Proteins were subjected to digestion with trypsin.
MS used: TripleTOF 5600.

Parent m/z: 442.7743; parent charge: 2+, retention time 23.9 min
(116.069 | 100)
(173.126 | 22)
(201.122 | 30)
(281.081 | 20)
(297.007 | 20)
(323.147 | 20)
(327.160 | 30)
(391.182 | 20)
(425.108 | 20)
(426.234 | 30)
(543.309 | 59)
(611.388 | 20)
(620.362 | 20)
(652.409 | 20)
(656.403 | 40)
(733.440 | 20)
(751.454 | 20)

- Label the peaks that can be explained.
  116.069 y1 | 173.126 a2 | 201.122 b2 | 327.160 b4-H2O | 426.234 b5-H2O | 543.309 b6 | 656.403 b7

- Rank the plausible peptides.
  TVGSVVLLP
P(correct): 99%

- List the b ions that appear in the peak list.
  b2, b6 and b7.

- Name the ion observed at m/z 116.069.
  m/z 116.069: y1, the last residue (P), charge 1+.

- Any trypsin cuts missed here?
  None present.